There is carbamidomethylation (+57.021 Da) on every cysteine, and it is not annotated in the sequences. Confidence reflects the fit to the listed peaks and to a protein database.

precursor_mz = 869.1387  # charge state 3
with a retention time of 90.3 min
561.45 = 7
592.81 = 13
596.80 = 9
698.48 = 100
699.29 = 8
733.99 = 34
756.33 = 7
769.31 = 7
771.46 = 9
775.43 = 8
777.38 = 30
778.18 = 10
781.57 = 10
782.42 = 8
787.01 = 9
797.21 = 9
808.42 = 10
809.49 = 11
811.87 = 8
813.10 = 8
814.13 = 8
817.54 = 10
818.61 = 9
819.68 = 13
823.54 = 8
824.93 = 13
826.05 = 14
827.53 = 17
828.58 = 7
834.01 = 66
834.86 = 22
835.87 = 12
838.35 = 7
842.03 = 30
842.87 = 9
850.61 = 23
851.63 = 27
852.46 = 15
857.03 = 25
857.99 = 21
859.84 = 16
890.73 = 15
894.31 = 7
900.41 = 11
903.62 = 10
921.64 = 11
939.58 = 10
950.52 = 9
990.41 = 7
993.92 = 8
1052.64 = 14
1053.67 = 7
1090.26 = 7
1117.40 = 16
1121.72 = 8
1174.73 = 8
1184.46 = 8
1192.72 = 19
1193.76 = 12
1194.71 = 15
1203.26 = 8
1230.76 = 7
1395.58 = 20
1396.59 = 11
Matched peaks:
1184.46	y11
592.81	y11^2+
1395.58	y13 +PN
698.48	y13^2+
733.99	y14^2+ +A
777.38	y15^2+ +S
834.01	y16^2+ +L
890.73	y17^2+ +L
1090.26	y21^2+
1203.26	y23^2+ +LL
1052.64	b10
817.54	b16^2+
596.80	b12-H2O^2+
808.42	b16-H2O^2+ or b8-H2O
1053.67	b10 isotope
1396.59	y13 isotope
Top candidate: TVLLSIQALLSAPNPDDPLSENVAK - fairly confident, 90%
Mods: none
Molecular formula: C115H193N29O39
Calculated mass: 2604.4010 Da
Mass error: -2.6 ppm
Order not fixed by the main ion series: T1-V2, S5-A8, P13-N14, P15-D16, D17-K25

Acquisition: Cleaved with trypsin. Fragmentation = CID. Low-resolution MS/MS; allow 0.5 m/z on fragment masses.